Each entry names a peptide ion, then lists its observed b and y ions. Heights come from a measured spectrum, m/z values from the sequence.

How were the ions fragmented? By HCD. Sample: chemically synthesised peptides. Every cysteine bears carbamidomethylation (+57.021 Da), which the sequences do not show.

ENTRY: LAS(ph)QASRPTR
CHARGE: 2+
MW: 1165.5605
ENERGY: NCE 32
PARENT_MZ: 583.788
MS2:
175.119,"48.00" [y1+]; 185.128,"12.00" [b2+]; 308.680,"6.00" [y5++]; 344.198,"20.00" [y6++];
373.219,"77.00" [y3+]; 408.228,"100.00" [y7++]; 491.727,"23.00" [y8++]; 529.320,"7.00" [y4+];
616.353,"12.00" [y5+]; 687.390,"11.00" [y6+]; 794.356,"8.00" [b7+]; 815.448,"11.00" [y7+]
END

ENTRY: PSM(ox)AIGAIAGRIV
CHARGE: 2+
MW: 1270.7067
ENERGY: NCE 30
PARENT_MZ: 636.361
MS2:
185.092,"8.00" [b2+]; 231.170,"1.00" [y2+]; 332.127,"17.00" [b3+]; 387.271,"1.00" [y3+];
403.165,"48.00" [b4+]; 444.293,"14.00" [y4+]; 515.330,"23.00" [y5+]; 516.249,"22.00" [b5+];
521.279,"10.00" [b11++]; 544.318,"2.00" [y11++]; 573.270,"3.00" [b6+]; 577.821,"8.00" [b12++];
587.834,"2.00" [y12++]; 628.414,"18.01" [y6+]; 644.307,"6.00" [b7+]; 699.451,"14.00" [y7+];
756.473,"100.00" [y8+]; 828.428,"2.00" [b9+]; 869.557,"27.00" [y9+]; 940.594,"21.00" [y10+];
1087.629,"6.00" [y11+]; 1174.661,"7.00" [y12+]
END

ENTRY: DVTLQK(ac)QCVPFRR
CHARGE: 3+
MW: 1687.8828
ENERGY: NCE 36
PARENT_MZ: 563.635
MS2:
175.119,"16.00" [y1+]; 215.103,"18.01" [b2+]; 288.174,"1.00" [y4++]; 316.150,"8.00" [b3+];
337.708,"1.00" [y5++]; 417.724,"3.00" [y6++]; 481.753,"9.00" [y7++]; 566.806,"35.01" [y8++];
575.341,"7.00" [y4+]; 630.835,"60.99" [y9++]; 674.410,"1.00" [y5+]; 687.377,"45.00" [y10++];
737.901,"100.00" [y11++]; 834.440,"3.00" [y6+]; 962.499,"1.00" [y7+]
END

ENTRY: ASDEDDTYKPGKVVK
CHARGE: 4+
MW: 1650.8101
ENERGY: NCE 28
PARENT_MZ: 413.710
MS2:
147.113,"20.00" [y1+]; 159.076,"26.00" [b2+]; 173.128,"3.00" [y3++]; 246.181,"15.00" [y2+];
274.103,"2.00" [b3+]; 314.213,"20.00" [y6++]; 340.546,"5.00" [y9+++]; 345.250,"8.00" [y3+];
378.261,"10.00" [y7++]; 403.146,"2.00" [b4+]; 417.231,"1.00" [y11+++]; 459.792,"13.00" [y8++];
498.588,"9.00" [y13+++]; 502.575,"1.00" [b14+++]; 510.316,"30.00" [y9++]; 518.173,"2.00" [b5+];
527.598,"6.00" [y14+++]; 530.366,"5.00" [y5+]; 567.830,"36.01" [y10++]; 625.343,"100.00" [y11++];
627.419,"77.00" [y6+]; 633.200,"1.00" [b6+]; 689.864,"79.98" [y12++]; 747.378,"37.99" [y13++];
755.514,"12.00" [y7+]; 918.577,"5.00" [y8+]; 1019.625,"2.00" [y9+]
END

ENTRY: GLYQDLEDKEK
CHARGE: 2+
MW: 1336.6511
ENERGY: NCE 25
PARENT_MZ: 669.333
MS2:
147.113,"9.00" [y1+]; 171.113,"9.00" [b2+]; 276.155,"7.00" [y2+]; 334.176,"12.00" [b3+];
404.250,"16.00" [y3+]; 462.235,"4.00" [b4+]; 502.748,"10.00" [y8++]; 519.277,"11.00" [y4+];
577.262,"6.00" [b5+]; 584.280,"100.00" [y9++]; 640.822,"8.00" [y10++]; 648.320,"13.00" [y5+];
690.346,"5.00" [b6+]; 761.404,"20.00" [y6+]; 819.388,"3.00" [b7+]; 876.431,"39.99" [y7+];
934.415,"6.00" [b8+]; 1004.490,"28.00" [y8+]; 1062.510,"3.00" [b9+]; 1167.553,"22.00" [y9+];
1191.553,"10.00" [b10+]
END

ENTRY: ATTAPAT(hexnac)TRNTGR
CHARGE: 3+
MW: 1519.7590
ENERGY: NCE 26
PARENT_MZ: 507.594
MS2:
173.092,"13.00" [b2+]; 274.140,"2.00" [b3+]; 345.177,"2.00" [b4+]; 540.276,"2.00" [y8++];
588.802,"100.00" [y9++]; 624.321,"29.00" [y10++]; 674.844,"83.01" [y11++]; 725.368,"4.00" [y12++]
END

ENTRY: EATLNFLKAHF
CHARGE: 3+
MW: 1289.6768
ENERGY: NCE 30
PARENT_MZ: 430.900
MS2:
166.086,"23.00" [y1+]; 201.087,"6.00" [b2+]; 251.642,"3.00" [y4++]; 303.145,"34.01" [y2+];
308.184,"6.00" [y5++]; 374.182,"30.00" [y3+]; 381.719,"31.01" [y6++]; 438.740,"100.00" [y7++];
495.282,"74.02" [y8++]; 502.277,"39.99" [y4+]; 545.806,"32.01" [y9++]; 563.306,"1.00" [b10++];
581.324,"5.00" [y10++]; 615.361,"48.00" [y5+]; 762.430,"30.00" [y6+]; 876.473,"32.01" [y7+];
989.557,"2.00" [y8+]
END

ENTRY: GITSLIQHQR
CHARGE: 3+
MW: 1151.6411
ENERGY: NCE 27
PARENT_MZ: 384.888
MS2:
171.113,"35.01" [b2+]; 175.119,"16.00" [y1+]; 220.622,"4.00" [y3++]; 272.160,"4.00" [b3+];
284.651,"5.00" [y4++]; 303.178,"30.00" [y2+]; 341.193,"28.00" [y5++]; 397.735,"38.99" [y6++];
440.236,"58.01" [y3+]; 441.251,"62.99" [y7++]; 491.775,"87.01" [y8++]; 568.295,"100.00" [y4+];
681.379,"72.02" [y5+]; 794.463,"28.00" [y6+]; 881.495,"5.00" [y7+]
END

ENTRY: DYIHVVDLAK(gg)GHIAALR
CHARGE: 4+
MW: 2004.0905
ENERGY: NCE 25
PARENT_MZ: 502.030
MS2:
279.098,"15.00" [b2+]; 350.877,"7.00" [y9+++]; 359.240,"6.00" [y3+]; 364.192,"5.00" [b6++];
369.224,"13.00" [y7++]; 388.572,"17.00" [y10+++]; 430.277,"14.00" [y4+]; 488.253,"4.00" [b12+++];
490.293,"52.98" [y8++]; 525.812,"91.99" [y9++]; 529.241,"5.00" [b4+]; 538.646,"45.00" [y14+++];
543.361,"7.00" [y5+]; 576.341,"100.00" [y15+++]; 582.354,"31.01" [y10++]; 628.309,"18.99" [b5+];
639.867,"52.98" [y11++]; 689.402,"18.99" [y12++]; 727.377,"6.00" [b6+]; 737.442,"7.00" [y7+];
738.936,"20.00" [y13++]; 842.404,"40.99" [b7+]; 955.488,"15.00" [b8+]
END

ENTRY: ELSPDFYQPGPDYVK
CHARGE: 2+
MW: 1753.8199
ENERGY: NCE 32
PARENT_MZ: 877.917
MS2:
147.113,"7.00" [y1+]; 243.134,"13.00" [b2+]; 246.181,"5.00" [y2+]; 330.166,"3.00" [b3+];
409.245,"7.00" [y3+]; 621.324,"8.00" [y5+]; 678.346,"8.00" [y6+]; 689.314,"1.00" [b6+];
713.338,"8.00" [y12++]; 756.854,"3.00" [y13++]; 775.398,"100.00" [y7+]; 903.457,"4.00" [y8+];
1066.520,"11.00" [y9+]; 1213.589,"7.00" [y10+]; 1328.616,"4.00" [y11+]; 1425.668,"9.00" [y12+];
1512.701,"2.00" [y13+]
END